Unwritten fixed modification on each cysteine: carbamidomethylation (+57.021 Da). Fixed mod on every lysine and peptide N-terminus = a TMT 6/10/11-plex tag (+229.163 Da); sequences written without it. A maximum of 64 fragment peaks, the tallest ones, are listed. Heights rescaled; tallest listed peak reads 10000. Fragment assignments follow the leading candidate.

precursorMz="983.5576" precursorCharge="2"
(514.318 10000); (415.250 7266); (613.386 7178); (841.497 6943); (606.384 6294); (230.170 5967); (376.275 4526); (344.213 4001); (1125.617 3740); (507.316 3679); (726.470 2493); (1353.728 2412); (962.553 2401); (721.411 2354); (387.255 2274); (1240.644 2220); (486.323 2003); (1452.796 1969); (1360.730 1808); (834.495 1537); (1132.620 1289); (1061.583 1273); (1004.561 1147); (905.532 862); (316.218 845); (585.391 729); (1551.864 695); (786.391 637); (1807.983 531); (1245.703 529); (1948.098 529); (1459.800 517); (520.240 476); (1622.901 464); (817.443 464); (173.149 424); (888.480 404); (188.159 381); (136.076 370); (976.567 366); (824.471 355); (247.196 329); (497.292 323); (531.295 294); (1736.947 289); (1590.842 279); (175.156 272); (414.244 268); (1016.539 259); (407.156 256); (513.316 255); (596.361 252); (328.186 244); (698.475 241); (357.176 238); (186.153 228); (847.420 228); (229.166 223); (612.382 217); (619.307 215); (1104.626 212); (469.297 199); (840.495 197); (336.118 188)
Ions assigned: 136.076 = imm(Y) | 230.170 = cleaved tag | 316.218 = a1 | 328.186 = internal-VLD | 336.118 = internal-DYG | 344.213 = b1 | 357.176 = internal-GALD | 376.275 = y1 | 387.255 = a2 | 407.156 = internal-DYGA | 415.250 = b2 | 486.323 = a3 | 497.292 = b3-NH3 | 507.316 = y2 | 514.318 = b3 | 585.391 = a4 | 596.361 = b4-NH3 | 606.384 = y3 | 613.386 = b4 | 698.475 = a5 | 721.411 = y4 | 726.470 = b5 | 824.471 = b6-NH3 | 834.495 = y5 | 841.497 = b6 | 905.532 = y6 | 962.553 = y7 | 976.567 = a7 | 1004.561 = b7 | 1061.583 = b8 | 1104.626 = a9 | 1125.617 = y8 | 1132.620 = b9 | 1240.644 = y9 | 1245.703 = b10 | 1353.728 = y10 | 1360.730 = b11 | 1452.796 = y11 | 1459.800 = b12 | 1551.864 = y12 | 1590.842 = b13 | 1622.901 = y13
Suggested sequence: NAVVLDYGALDVMK (almost certain)
PTMs: only the fixed ones | Elemental formula: C83[13C]8H150N18[15N]2O25S | Error: -0.2 ppm | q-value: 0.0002 | Order not fixed by the main ion series: none

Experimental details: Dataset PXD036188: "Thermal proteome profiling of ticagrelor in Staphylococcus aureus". Species of origin: Staphylococcus aureus. Sample details: tmt mix: ticagrelor doses and temperatures (2D thermal proteome profiling). Enzyme used for proteolysis: trypsin. Source instrument: Q Exactive.